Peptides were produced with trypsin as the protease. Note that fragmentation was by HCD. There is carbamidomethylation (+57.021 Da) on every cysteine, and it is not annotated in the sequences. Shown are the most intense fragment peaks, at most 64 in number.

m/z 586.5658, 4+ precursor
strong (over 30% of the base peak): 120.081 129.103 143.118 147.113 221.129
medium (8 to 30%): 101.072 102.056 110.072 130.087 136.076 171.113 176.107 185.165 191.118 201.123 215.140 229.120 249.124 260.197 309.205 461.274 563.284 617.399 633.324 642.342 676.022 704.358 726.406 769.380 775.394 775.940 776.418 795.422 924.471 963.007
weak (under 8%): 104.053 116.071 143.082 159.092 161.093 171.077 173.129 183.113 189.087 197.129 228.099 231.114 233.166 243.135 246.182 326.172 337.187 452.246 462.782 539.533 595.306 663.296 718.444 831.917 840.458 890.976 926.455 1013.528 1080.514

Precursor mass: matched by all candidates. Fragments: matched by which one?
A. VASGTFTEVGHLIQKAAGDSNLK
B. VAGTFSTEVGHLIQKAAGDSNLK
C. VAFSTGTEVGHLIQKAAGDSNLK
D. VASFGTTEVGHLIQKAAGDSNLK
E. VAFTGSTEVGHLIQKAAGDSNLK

Result: E, VAFTGSTEVGHLIQKAAGDSNLK. In terms of matched b and y ions, the counts are 13 for A, 13 for B, 15 for C, 13 for D and 17 for E.

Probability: 99%
Identified fragments:
  101.07 immonium Q
  102.06 immonium E
  110.07 immonium H
  120.08 immonium F
  129.10 y(1)-H2O
  130.09 y(1)-NH3
  143.08 internal AA
  143.12 a(2)
  147.11 y(1)
  161.09 internal ST-CO
  171.08 internal ST-H2O
  171.11 b(2)
  189.09 internal ST
  201.12 internal EV-CO
  221.13 internal FT-CO
  229.12 internal EV
  231.11 internal FT-H2O
  249.12 internal FT
  260.20 y(2)
  452.25 y(9)++
  461.27 y(4)
  563.28 b(6)
  633.32 y(6)
  642.34 y(19)+++
  676.02 y(20)+++
  704.36 y(7)
  726.41 y(14)++
  775.39 y(8)
  775.94 y(15)++
  776.42 b(15)-NH3++
  840.46 y(16)++
  890.98 y(17)++
  963.01 y(19)++
  1013.53 y(20)++